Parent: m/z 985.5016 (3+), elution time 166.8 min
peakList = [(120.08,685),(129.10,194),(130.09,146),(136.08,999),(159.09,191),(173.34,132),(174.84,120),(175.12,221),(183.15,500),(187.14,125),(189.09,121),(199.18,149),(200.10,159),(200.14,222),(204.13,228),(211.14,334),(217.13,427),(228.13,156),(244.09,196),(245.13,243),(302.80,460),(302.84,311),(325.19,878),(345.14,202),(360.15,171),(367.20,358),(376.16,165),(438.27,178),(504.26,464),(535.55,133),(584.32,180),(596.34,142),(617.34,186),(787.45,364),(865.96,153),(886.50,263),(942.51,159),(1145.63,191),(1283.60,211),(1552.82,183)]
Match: PLNITGLTDYAQDPFYSTAVGLLHYGK, 0.90
PTMs: none
Cleavages seen: 12 of 26
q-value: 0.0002
Assignments: 204.13 -> y2, 367.20 -> y3, 504.26 -> y4, 617.34 -> y5, 787.45 -> y7, 886.50 -> y8, 1145.63 -> y11, 1552.82 -> y14, 211.14 -> b2, 325.19 -> b3, 438.27 -> b4, 596.34 -> b6, 129.10 -> y1-18, 130.09 -> y1-17, 183.15 -> a2, 189.09 -> int ST, 200.10 -> int AQ, 200.14 -> int LN-28, 217.13 -> int PF-28, 228.13 -> int LN, 244.09 -> int QD, 245.13 -> int PF, 120.08 -> Imm-F, 136.08 -> Imm-Y

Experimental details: Species listed for the study: Candida albicans and Proteus mirabilis HI4320. Sample details: strain: HI4320; medium: KBM cell culture medium; treatment: none (unconditioned medium); time: 5 h. Protein cleavage by trypsin. MS/MS acquired on Q Exactive HF.